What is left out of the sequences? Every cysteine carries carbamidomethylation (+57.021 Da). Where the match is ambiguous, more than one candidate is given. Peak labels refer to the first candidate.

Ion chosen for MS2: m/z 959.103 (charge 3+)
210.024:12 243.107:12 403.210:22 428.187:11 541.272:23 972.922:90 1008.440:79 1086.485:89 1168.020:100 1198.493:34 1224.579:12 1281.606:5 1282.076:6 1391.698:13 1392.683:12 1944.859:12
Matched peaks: {"243.107": "int. NQ", "403.210": "y3", "428.187": "b4", "541.272": "b5", "972.922": "y16++", "1008.440": "y17++", "1086.485": "y19++", "1168.020": "y20++", "1198.493": "y10", "1224.579": "y21++", "1281.606": "y22++", "1944.859": "y16"}
Top hit: ANQNLYGVAPYQETKGEEYMGEPMR (fairly confident, 90%)
Formula: C124H187N33O42S2
Monoisotopic mass: 2874.2953 Da
Share of listed intensity explained: 92%
Cleavages seen: 8 of 24
From protein: RNA polymerase-binding transcription factor DksA (dksA, Q88DX5)
Species: Pseudomonas putida
Residues whose order the peaks leave open: A1-Q3, G7-V8, P10-K15, G16-E22, P23-R25

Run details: Species sampled: Pseudomonas putida KT2440. Sample conditions: strain: PaW85 (KT2440 isogenic); material: whole cells; genotype: rluA deletion; medium: M9 glucose + casamino acids; time: mid-log phase. Digestion was done with trypsin. The instrument was LTQ Orbitrap XL.